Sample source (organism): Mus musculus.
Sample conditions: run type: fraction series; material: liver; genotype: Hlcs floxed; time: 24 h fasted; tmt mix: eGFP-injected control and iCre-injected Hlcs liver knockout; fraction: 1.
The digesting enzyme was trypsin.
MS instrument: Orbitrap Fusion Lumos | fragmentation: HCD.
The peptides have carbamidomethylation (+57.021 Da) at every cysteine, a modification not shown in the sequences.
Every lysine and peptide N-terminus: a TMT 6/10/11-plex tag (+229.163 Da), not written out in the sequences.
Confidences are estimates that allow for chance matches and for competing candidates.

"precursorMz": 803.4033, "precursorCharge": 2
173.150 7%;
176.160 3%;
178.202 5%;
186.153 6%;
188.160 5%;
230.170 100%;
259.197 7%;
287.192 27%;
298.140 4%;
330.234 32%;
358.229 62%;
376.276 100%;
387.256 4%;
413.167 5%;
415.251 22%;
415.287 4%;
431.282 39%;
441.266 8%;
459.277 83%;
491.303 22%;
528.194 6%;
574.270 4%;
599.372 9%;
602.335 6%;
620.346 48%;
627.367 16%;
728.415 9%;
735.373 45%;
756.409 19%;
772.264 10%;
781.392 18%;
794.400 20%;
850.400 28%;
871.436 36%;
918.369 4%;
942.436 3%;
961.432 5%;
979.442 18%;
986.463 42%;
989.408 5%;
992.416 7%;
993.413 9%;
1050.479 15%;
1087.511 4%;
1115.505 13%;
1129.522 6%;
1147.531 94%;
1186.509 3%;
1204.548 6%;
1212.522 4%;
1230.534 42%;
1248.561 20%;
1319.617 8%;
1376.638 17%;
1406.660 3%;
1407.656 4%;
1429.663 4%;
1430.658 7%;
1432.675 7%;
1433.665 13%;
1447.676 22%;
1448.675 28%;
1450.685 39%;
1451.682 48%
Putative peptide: GATPAEDDEDK
Probability: 99%
Molecular formula: C61[13C]8H110N14[15N]2O27; Share of listed intensity explained: 75%; From protein: Elongation factor 1-delta (Eef1d, P57776); Organism: Mus musculus; Neutral mass: 1604.792 Da
Interpreted peaks: y1 376.276 | y2 491.303 | y3 620.346 | y4 735.373 | y5 850.400 | y6 979.442 | y7 1050.479 | y8 1147.531 | y8^2+ 574.270 | y10 1319.617 | b1 287.192 | b2 358.229 | b3 459.277 | b5 627.367 | b6 756.409 | b7 871.436 | b8 986.463 | b9 1115.505 | b10 1230.534 | y3-18 602.335 | y6-18 961.432 | y8-18 1129.522 | b3-18 441.266 | b10-18 1212.522 | a1 259.197 | a2 330.234 | a3 431.282 | a5 599.372 | a6 728.415 | a9 1087.511 | precursor-18^2+ 794.400 | PAE internal 298.140 | PAED internal 413.167 | PAEDD internal 528.194 | whole tag 230.170